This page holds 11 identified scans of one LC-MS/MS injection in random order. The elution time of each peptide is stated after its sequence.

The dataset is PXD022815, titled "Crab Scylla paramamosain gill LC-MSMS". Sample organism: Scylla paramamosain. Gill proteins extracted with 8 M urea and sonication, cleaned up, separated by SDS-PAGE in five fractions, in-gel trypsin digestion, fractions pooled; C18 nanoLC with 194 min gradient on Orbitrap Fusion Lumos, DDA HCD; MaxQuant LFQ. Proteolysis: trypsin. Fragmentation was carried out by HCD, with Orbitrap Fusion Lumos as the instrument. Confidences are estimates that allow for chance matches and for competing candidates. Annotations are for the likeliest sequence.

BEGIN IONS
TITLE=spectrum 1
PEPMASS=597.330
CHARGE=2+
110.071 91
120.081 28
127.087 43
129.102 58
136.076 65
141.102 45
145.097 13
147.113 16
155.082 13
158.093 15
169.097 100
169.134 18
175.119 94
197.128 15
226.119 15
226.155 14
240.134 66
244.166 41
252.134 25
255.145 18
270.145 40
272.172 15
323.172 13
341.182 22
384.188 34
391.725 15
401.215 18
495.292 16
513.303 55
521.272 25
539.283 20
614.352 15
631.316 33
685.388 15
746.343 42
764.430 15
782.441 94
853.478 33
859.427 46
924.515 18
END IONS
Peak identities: 147.11 -> y1, 244.17 -> y2, 513.30 -> y5, 614.35 -> y6, 685.39 -> y7, 782.44 -> y8, 391.73 -> y8^2+, 853.48 -> y9, 924.52 -> y10, 270.15 -> b3, 341.18 -> b4, 129.10 -> y1-18, 226.16 -> y2-18, 495.29 -> y5-18, 764.43 -> y8-18, 155.08 -> b2-18, 252.13 -> b3-18, 323.17 -> b4-18, 145.10 -> a2, 240.13 -> internal PAA, 539.28 -> internal PATPAT
Leading candidate: ATPAAPATPATPK (confidence 0.98)
RT: 15.7 min

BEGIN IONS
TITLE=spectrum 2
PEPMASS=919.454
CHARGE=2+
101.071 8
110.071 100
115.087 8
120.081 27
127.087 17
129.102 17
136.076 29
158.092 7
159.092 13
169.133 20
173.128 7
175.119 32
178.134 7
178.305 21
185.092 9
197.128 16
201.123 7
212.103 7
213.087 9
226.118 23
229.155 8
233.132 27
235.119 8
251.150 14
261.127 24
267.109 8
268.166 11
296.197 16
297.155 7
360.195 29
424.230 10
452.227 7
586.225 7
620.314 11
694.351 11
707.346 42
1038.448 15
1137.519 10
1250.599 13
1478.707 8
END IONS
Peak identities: 175.12 -> y1, 620.31 -> y5, 707.35 -> y6, 1038.45 -> y9, 1137.52 -> y10, 1250.60 -> y11, 1478.71 -> y13, 261.13 -> b2, 360.20 -> b3, 158.09 -> y1-17, 197.13 -> b2-64, 296.20 -> b3-64, 233.13 -> a2, 101.07 -> imm(Q), 136.08 -> imm(Y)
Leading candidate: M[Oxidation]LVLDLVSEDSPQYGR (confidence 0.99)
RT: 50.2 min

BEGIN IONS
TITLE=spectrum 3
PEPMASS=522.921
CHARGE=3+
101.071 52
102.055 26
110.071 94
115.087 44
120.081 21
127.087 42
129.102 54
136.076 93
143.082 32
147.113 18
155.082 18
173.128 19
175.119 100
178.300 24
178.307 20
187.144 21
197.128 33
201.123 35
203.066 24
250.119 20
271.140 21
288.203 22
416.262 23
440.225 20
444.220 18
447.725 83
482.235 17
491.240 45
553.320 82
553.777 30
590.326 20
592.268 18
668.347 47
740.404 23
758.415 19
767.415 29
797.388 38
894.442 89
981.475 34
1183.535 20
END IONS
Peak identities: 175.12 -> y1, 288.20 -> y2, 416.26 -> y3, 553.32 -> y4, 668.35 -> y5, 797.39 -> y6, 894.44 -> y7, 447.73 -> y7^2+, 981.48 -> y8, 491.24 -> y8^2+, 1183.54 -> y10, 592.27 -> y10^2+, 143.08 -> b2, 271.14 -> b3, 482.24 -> y8-18^2+, 115.09 -> a2, 173.13 -> internal LS-28, 201.12 -> internal LS, 203.07 -> internal SD, 101.07 -> imm(Q), 102.06 -> imm(E), 110.07 -> imm(H)
Leading candidate: AAQLSDSPEDHQLR (confidence 0.99)
RT: 14.9 min

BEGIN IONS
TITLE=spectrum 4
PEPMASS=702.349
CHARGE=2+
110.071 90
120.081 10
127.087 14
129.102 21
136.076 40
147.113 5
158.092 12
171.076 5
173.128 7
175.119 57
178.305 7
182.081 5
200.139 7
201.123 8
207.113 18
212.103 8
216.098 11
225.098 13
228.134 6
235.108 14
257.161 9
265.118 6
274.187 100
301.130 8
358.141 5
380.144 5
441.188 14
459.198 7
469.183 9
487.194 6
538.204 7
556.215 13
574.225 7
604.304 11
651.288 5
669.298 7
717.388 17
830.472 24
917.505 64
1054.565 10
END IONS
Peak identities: 175.12 -> y1, 274.19 -> y2, 604.30 -> y5, 717.39 -> y6, 830.47 -> y7, 917.51 -> y8, 1054.57 -> y9, 487.19 -> b4, 574.23 -> b5, 158.09 -> y1-17, 257.16 -> y2-17, 469.18 -> b4-18, 556.22 -> b5-18, 669.30 -> b6-18, 459.20 -> a4, 173.13 -> internal SL-28, 200.14 -> internal IN-28, 201.12 -> internal SL, 216.10 -> internal NT, 225.10 -> internal HS, 228.13 -> internal IN, 301.13 -> internal YH, 110.07 -> imm(H), 136.08 -> imm(Y)
Leading candidate: EGYHSLINTDVR (confidence 0.99)
RT: 21.8 min

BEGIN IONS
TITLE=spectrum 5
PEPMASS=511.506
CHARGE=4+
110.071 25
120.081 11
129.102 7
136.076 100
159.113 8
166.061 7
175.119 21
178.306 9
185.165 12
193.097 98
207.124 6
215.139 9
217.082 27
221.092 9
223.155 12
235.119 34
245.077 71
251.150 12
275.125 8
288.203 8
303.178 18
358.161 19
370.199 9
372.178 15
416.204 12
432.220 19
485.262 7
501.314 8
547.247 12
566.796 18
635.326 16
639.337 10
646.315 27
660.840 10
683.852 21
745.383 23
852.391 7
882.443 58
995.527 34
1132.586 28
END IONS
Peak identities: 175.12 -> y1, 303.18 -> y2, 432.22 -> y3, 547.25 -> y4, 646.32 -> y5, 745.38 -> y6, 882.44 -> y7, 995.53 -> y8, 1132.59 -> y9, 566.80 -> y9^2+, 635.33 -> y10^2+, 683.85 -> y11^2+, 221.09 -> b2, 193.10 -> a2, 207.12 -> internal PH-28, 217.08 -> internal DE-28, 223.16 -> internal HI-28, 235.12 -> internal PH, 245.08 -> internal DE, 251.15 -> internal HI, 275.13 -> internal HH, 358.16 -> internal DEL, 372.18 -> internal PHH, 485.26 -> internal PHHI, 110.07 -> imm(H), 136.08 -> imm(Y)
Leading candidate: GYDELVPHHIHVVDEQR (confidence 0.99)
RT: 25.0 min

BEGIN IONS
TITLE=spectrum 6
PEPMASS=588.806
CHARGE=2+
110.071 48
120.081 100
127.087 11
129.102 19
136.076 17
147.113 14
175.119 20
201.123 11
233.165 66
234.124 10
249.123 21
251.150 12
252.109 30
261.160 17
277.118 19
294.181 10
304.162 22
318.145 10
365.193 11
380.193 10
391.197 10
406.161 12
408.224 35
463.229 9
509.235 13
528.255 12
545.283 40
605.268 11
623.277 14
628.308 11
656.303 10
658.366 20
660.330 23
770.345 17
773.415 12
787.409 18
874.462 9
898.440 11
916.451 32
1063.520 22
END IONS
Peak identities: 147.11 -> y1, 294.18 -> y2, 408.22 -> y3, 545.28 -> y4, 658.37 -> y5, 787.41 -> y6, 916.45 -> y7, 1063.52 -> y8, 261.16 -> b2, 129.10 -> y1-18, 391.20 -> y3-17, 528.26 -> y4-17, 898.44 -> y7-18, 233.17 -> a2, 249.12 -> internal FE-28, 251.15 -> internal LH, 252.11 -> internal HN, 277.12 -> internal FE, 365.19 -> internal LHN, 380.19 -> internal ELH, 406.16 -> internal FEE, 509.24 -> internal EELH, 110.07 -> imm(H), 120.08 -> imm(F)
Leading candidate: IFEELHNFK (confidence 0.99)
RT: 29.0 min

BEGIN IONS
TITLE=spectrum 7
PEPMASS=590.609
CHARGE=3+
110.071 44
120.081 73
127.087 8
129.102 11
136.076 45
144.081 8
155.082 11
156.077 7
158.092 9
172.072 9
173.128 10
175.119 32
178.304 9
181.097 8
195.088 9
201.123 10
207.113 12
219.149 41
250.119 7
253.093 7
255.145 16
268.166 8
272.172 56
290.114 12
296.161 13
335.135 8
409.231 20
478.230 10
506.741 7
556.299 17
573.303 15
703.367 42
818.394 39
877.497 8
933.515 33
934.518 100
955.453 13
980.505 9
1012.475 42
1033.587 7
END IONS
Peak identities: 175.12 -> y1, 272.17 -> y2, 409.23 -> y3, 556.30 -> y4, 703.37 -> y5, 818.39 -> y6, 955.45 -> y7, 478.23 -> y7^2+, 1012.48 -> y8, 506.74 -> y8^2+, 296.16 -> b3, 158.09 -> y1-17, 255.15 -> y2-17, 155.08 -> a2, 268.17 -> a3, 172.07 -> internal GN, 195.09 -> internal GH, 253.09 -> internal HD, 335.14 -> internal GNY, 110.07 -> imm(H), 120.08 -> imm(F), 136.08 -> imm(Y)
Leading candidate: [Gln->pyro-Glu]-QALGNYQGHDFFHPR (confidence 0.99)
RT: 34.8 min

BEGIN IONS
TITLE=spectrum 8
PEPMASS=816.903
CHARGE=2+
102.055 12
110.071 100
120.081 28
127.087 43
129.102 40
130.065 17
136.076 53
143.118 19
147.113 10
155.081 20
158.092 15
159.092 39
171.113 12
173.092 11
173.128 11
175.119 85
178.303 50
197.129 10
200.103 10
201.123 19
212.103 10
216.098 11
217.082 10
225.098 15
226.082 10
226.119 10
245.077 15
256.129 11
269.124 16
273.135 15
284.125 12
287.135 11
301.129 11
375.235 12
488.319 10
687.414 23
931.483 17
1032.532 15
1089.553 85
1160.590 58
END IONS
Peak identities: 175.12 -> y1, 375.24 -> y3, 488.32 -> y4, 687.41 -> y6, 931.48 -> y8, 1032.53 -> y9, 1089.55 -> y10, 1160.59 -> y11, 173.09 -> b2, 287.14 -> b3, 158.09 -> y1-17, 155.08 -> b2-18, 269.12 -> b3-18, 173.13 -> internal IS-28, 200.10 -> internal AQ, 201.12 -> internal IS, 216.10 -> internal TN, 217.08 -> internal TD, 245.08 -> internal DE, 273.14 -> internal NW-28, 301.13 -> internal NW, 102.06 -> imm(E), 159.09 -> imm(W)
Leading candidate: ATNWAGTDEAQISLR (confidence 0.99)
RT: 34.7 min

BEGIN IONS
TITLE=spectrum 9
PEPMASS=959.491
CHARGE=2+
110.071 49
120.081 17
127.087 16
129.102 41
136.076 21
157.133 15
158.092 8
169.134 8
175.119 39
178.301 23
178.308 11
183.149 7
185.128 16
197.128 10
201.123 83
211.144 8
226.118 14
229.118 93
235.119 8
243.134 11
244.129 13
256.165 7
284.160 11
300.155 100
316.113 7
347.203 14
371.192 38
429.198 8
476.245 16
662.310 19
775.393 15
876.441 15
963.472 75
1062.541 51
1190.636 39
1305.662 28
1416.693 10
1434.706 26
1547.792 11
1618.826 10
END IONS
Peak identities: 175.12 -> y1, 347.20 -> y3, 476.25 -> y4, 662.31 -> y6, 775.39 -> y7, 876.44 -> y8, 963.47 -> y9, 1062.54 -> y10, 1190.64 -> y11, 1305.66 -> y12, 1434.71 -> y13, 1547.79 -> y14, 1618.83 -> y15, 229.12 -> b2, 300.16 -> b3, 371.19 -> b4, 158.09 -> y1-17, 1416.69 -> y13-18, 201.12 -> a2, 157.13 -> internal LA-28, 185.13 -> internal LA, 243.13 -> internal LE, 244.13 -> internal DK, 256.17 -> internal LAA, 316.11 -> internal GEE, 429.20 -> internal ALED
Leading candidate: DLAALEDKVSTLGEEATR (confidence 0.99)
RT: 50.2 min

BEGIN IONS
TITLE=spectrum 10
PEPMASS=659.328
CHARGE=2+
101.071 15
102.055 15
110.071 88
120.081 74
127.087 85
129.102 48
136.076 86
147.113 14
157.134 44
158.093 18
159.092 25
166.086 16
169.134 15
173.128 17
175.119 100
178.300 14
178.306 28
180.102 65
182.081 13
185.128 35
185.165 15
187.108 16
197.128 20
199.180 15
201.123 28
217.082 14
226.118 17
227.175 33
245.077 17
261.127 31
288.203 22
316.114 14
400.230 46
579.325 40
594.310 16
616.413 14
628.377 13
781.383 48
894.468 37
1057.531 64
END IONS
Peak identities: 175.12 -> y1, 288.20 -> y2, 579.33 -> y4, 781.38 -> y6, 894.47 -> y7, 1057.53 -> y8, 261.13 -> b2, 158.09 -> y1-17, 197.13 -> b2-64, 101.07 -> imm(Q), 136.08 -> imm(Y)
Leading candidate: IM[Oxidation]YISDQYLR (confidence 0.99)
RT: 34.5 min

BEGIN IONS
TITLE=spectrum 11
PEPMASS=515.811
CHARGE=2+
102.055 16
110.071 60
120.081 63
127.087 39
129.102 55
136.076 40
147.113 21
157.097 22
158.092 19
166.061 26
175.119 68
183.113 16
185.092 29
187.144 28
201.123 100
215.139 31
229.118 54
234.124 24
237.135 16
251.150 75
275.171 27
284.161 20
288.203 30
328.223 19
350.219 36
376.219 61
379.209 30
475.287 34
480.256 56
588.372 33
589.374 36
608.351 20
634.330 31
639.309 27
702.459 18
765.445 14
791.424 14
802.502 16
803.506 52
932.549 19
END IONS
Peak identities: 147.11 -> y1, 275.17 -> y3, 376.22 -> y4, 475.29 -> y5, 588.37 -> y6, 802.50 -> y8, 229.12 -> b2, 129.10 -> y1-18, 201.12 -> a2, 328.22 -> internal TLL, 102.06 -> imm(E)
Leading candidate: VETLLVTGAK (confidence 0.99)
RT: 25.1 min